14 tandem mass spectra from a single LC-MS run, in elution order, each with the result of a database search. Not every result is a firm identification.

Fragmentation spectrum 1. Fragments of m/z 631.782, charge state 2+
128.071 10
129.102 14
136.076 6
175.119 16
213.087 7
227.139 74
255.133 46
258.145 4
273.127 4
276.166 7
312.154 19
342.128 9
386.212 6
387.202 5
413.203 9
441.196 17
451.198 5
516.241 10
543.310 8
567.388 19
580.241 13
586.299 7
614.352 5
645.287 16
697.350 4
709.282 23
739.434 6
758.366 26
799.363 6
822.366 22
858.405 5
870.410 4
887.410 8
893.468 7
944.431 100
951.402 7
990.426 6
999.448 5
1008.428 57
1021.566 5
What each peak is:
175.119	y1
451.198	y3
580.241	y4
709.282	y5
822.366	y6
951.402	y7
1008.428	y8
255.133	b2
312.154	b3
441.196	b4
516.241	y4-CH4SO
645.287	y5-CH4SO
758.366	y6-CH4SO
887.410	y7-CH4SO
944.431	y8-CH4SO
990.426	y8-H2O
227.139	a2
413.203	a4
Best hit: (+26)-VEGELEEM(ox)ER (confidence 0.80)

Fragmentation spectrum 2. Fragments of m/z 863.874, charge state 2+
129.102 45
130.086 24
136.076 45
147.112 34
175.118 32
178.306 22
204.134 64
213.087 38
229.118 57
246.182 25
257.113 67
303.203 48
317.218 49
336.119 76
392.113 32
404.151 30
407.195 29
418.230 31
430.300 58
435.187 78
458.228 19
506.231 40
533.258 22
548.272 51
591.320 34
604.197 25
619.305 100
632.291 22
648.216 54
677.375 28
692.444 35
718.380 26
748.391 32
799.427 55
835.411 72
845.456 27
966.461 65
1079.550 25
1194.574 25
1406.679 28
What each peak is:
147.112	y1
204.134	y2
303.203	y3
418.230	y4
533.258	y5
748.391	y7
835.411	y8
966.461	y9
1079.550	y10
1194.574	y11
257.113	b2
404.151	b3
648.216	b5
129.102	y1-H2O
130.086	y1-NH3
229.118	a2
392.113	int M(ox)ED
458.228	int KDDV
Best hit: (+26)-TEM(ox)EDLMSSKDDVGK (confidence 0.90)
Calculated monoisotopic mass: 1725.7437 Da; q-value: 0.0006

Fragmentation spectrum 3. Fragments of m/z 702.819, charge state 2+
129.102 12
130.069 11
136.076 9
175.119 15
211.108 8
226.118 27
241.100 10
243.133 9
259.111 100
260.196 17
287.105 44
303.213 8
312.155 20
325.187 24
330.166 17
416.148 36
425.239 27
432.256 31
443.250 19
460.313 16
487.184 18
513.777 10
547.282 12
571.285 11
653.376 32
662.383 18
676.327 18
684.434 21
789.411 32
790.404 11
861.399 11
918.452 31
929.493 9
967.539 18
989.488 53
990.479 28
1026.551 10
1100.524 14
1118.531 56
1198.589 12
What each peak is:
303.213	y2
432.256	y3
547.282	y4
676.327	y5
789.411	y6
918.452	y7
989.488	y8
1118.531	y9
287.105	b2
416.148	b3
487.184	b4
129.102	y1-H2O
1100.524	y9-H2O
259.111	a2
243.133	int EL
Best hit: (+26)-EMEAELEDERK (confidence 0.90)
Calculated monoisotopic mass: 1403.6239 Da; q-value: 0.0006

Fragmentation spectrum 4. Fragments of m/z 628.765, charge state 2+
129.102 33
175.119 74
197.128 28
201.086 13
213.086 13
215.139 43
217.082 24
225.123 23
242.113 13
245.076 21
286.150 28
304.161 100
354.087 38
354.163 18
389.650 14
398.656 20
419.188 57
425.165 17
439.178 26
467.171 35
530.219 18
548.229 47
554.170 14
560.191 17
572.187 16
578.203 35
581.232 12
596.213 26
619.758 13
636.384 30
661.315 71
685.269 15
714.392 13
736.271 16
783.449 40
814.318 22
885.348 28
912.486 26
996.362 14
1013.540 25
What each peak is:
175.119	y1
304.161	y2
419.188	y3
548.229	y4
661.315	y5
814.318	y6
885.348	y7
596.213	b5
286.150	y2-H2O
530.219	y4-H2O
398.656	y6-H2O(2+)
225.123	b2-H2O
354.163	b3-H2O
578.203	b5-H2O
215.139	a2
619.758	prec-H2O(2+)
201.086	int EA
217.082	int ED-CO
245.076	int ED
354.087	int EAE(al)
467.171	int LEAE(al)
Best hit: ELEAELEDER + an aluminium ion in place of three protons (+23.958 Da) (site open) (confidence 0.90)

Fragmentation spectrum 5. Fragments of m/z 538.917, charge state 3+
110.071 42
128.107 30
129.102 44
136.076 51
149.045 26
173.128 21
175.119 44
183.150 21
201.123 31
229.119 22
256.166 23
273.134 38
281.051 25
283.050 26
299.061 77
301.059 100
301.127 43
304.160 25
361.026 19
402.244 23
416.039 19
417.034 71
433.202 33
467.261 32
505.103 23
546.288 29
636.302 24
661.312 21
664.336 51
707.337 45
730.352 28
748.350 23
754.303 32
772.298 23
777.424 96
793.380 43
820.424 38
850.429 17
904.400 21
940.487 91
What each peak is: none
Best hit: unidentified

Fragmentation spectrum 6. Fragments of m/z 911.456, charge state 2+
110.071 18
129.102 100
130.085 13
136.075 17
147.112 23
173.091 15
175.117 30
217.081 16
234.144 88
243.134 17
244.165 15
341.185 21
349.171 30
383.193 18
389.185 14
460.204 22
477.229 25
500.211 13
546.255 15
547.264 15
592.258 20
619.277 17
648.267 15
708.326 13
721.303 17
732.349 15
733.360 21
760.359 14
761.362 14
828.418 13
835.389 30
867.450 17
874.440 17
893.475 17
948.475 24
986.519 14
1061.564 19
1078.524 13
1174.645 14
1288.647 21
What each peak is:
147.112	y1
234.144	y2
349.171	y3
477.229	y4
592.258	y5
721.303	y6
1288.647	y11
129.102	y1-H2O
130.085	y1-NH3
460.204	y4-NH3
Best hit: KFEEDLLLLEDQN(deam)SK (confidence 0.99)
Elemental formula: C80H128N18O30; Calculated monoisotopic mass: 1820.9044 Da; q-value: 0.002

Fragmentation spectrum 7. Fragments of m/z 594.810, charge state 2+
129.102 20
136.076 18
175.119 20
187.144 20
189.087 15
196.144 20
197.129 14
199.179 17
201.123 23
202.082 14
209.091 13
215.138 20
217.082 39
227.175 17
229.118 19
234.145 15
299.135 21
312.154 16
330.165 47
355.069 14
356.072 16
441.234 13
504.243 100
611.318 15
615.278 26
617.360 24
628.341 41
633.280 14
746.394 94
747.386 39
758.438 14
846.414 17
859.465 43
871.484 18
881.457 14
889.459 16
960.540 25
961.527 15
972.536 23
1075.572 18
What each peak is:
504.243	y4
633.280	y5
972.536	y8
217.082	b2
330.165	b3
129.102	y1-H2O
615.278	y5-H2O
312.154	b3-H2O
189.087	a2
136.076	Y immonium
Best hit: TDLLLEPYN(-nh3)K (confidence 0.40)

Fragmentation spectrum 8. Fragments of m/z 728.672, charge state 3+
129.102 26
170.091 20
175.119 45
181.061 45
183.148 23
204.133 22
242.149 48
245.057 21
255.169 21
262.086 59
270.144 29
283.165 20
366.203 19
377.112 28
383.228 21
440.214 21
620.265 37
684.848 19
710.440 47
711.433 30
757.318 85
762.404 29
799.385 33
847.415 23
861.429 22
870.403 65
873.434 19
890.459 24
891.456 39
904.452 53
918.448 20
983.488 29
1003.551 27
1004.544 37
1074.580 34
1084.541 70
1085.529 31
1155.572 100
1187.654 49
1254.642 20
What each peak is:
175.119	y1
620.265	y5
757.318	y6
870.403	y7
983.488	y8
1084.541	y9
1155.572	y10
1254.642	y11
684.848	y12(2+)
799.385	y14(2+)
904.452	y16(2+)
262.086	b2
377.112	b3
847.415	y15-NH3(2+)
245.057	b2-NH3
440.214	int DPLN
Best hit: NM(ox)DPLNDNVATLLHQSS(fo)DR (confidence 0.45) / NM(ox)DPLNDNVATLLHQS(fo)SDR (confidence 0.45)
These differ only in where the modification sits.

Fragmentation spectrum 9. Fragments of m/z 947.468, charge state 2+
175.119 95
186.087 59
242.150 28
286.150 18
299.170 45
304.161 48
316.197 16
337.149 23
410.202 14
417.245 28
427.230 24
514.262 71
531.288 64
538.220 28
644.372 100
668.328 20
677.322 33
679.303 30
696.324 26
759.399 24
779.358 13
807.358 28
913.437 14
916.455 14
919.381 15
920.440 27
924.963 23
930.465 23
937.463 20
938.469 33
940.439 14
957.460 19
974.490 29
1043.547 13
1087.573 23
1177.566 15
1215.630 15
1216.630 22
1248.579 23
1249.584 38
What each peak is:
175.119	y1
304.161	y2
417.245	y3
531.288	y4
644.372	y5
759.399	y6
974.490	y8
1087.573	y9
1215.630	y10
186.087	b2
299.170	b3
427.230	b4
679.303	b6
807.358	b7
920.440	b8
286.150	y2-H2O
514.262	y4-NH3
957.460	y8-NH3
410.202	b4-NH3
779.358	a7
242.150	int LQ
Best hit: ANLQIDQINTDLNLER with an aluminium ion in place of three protons (+23.958 Da) (unlocalised) (confidence 0.90)

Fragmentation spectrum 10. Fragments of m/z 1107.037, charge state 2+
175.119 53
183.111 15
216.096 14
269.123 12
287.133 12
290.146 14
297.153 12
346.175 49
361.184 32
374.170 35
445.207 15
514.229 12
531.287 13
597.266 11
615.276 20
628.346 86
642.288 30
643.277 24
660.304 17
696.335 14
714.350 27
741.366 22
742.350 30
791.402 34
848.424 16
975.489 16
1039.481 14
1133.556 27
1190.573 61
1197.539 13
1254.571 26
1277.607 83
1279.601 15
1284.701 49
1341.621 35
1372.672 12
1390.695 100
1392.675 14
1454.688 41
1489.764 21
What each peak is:
175.119	y1
290.146	y2
361.184	y3
531.287	y5
628.346	y6
791.402	y7
1039.481	y9
1197.539	y11
1254.571	y12
1341.621	y13
1454.688	y14
374.170	b3
445.207	b4
660.304	b6
975.489	y9-CH4SO
1133.556	y11-CH4SO
1190.573	y12-CH4SO
1277.607	y13-CH4SO
1390.695	y14-CH4SO
1489.764	y15-CH4SO
642.288	b6-H2O
643.277	b6-NH3
741.366	b7-H2O
742.350	b7-NH3
183.111	a2
346.175	a3
216.096	int NT
269.123	int ANT-H2O
287.133	int ANT
Best hit: D(-h2o)LYANTVLSGGTTM(ox)YPGIADR (confidence 0.45) / D(-h2o)LYANTVLSGGTTM(ox)YPGLADR (confidence 0.45)
Mass alone cannot separate the I and L versions.

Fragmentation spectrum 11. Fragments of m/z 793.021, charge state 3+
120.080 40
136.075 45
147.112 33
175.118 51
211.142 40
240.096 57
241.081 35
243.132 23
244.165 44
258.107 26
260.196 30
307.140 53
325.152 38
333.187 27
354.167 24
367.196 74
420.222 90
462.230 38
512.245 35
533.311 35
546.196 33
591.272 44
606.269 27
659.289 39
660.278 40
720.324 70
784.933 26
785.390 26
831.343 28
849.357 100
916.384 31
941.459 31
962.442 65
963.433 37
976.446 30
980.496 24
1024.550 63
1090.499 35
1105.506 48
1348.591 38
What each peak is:
175.118	y1
333.187	y3
462.230	y4
591.272	y5
849.357	y7
962.442	y8
1090.499	y9
1348.591	y11
546.196	b4
659.289	b5
916.384	b7
831.343	y7-H2O
240.096	b2-CH4SO
Best hit: (fo)-M(ox)QQNIQELEEQLEEEESAR (confidence 0.75)

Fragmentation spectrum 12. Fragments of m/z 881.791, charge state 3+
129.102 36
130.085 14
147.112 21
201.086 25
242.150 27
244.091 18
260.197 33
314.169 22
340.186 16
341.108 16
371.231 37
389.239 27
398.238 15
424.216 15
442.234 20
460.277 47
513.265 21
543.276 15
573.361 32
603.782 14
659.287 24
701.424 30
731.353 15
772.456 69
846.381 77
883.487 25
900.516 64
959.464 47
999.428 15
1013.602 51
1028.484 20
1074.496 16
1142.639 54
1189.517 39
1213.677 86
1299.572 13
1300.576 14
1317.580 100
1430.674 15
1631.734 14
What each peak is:
147.112	y1
260.197	y2
389.239	y3
460.277	y4
573.361	y5
701.424	y6
772.456	y7
900.516	y8
1013.602	y9
1142.639	y10
1213.677	y11
371.231	b3
543.276	b5
731.353	b7
846.381	b8
959.464	b9
1074.496	b10
1189.517	b11
1317.580	b12
659.287	b12(2+)
1430.674	b13
129.102	y1-H2O
130.085	y1-NH3
883.487	y8-NH3
1299.572	b12-H2O
201.086	int AE
242.150	int QI
244.091	int DQ
314.169	int IAE
1300.576	b12-H2O+i
Best hit: KLEGDSTDLS(fo)DQIAELQAQIAELK (confidence 0.90)
Elemental formula: C112H187N29O44; Calculated monoisotopic mass: 2642.3287 Da; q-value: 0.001

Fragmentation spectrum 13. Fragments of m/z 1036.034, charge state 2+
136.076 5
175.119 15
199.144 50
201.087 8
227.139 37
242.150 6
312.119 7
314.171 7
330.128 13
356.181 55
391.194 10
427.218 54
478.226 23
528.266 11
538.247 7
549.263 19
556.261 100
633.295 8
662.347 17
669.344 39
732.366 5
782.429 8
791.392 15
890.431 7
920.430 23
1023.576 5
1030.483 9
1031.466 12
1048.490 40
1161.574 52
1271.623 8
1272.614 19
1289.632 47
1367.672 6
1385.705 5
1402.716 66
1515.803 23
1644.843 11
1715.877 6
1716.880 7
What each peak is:
175.119	y1
391.194	y3
478.226	y4
549.263	y5
662.347	y6
791.392	y7
920.430	y8
1048.490	y9
1161.574	y10
1289.632	y11
1402.716	y12
1515.803	y13
1644.843	y14
1715.877	y15
227.139	b2
356.181	b3
427.218	b4
556.261	b5
669.344	b6
782.429	b7
1023.576	b9
1030.483	y9-H2O
1031.466	y9-NH3
1271.623	y11-H2O
1272.614	y11-NH3
538.247	b5-H2O
199.144	a2
528.266	a5
201.087	int EA
242.150	int LQ
312.119	int EAE-H2O
314.171	int LEA
330.128	int EAE
1716.880	y15+i
Best hit: (+26)-SLEAEILQLQEELASSER (confidence 0.85)
Calculated monoisotopic mass: 2070.0481 Da; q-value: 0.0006

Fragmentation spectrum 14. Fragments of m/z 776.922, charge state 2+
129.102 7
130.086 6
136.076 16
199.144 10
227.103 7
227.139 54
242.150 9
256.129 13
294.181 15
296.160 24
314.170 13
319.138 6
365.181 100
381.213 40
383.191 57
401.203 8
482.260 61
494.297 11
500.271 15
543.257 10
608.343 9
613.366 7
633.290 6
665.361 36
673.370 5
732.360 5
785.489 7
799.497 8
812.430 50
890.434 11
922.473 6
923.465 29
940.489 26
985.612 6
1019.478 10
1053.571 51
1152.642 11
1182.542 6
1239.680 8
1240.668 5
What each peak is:
294.181	y2
381.213	y3
494.297	y4
608.343	y5
665.361	y6
812.430	y7
940.489	y8
1053.571	y9
1152.642	y10
1239.680	y11
227.139	b2
314.170	b3
401.203	b4
500.271	b5
129.102	y1-H2O
130.086	y1-NH3
922.473	y8-H2O
923.465	y8-NH3
296.160	b3-H2O
383.191	b4-H2O
482.260	b5-H2O
199.144	a2
242.150	int LQ
319.138	int FGN
Best hit: (fo)-VVSSVLQFGNISFK (confidence 0.90)
Elemental formula: C72H113N17O21; Calculated monoisotopic mass: 1551.8297 Da; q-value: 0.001

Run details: The sample derives from Mus musculus. enzyme=trypsin. Mass spectrometer: Orbitrap Fusion Lumos. Fragmentation method: HCD.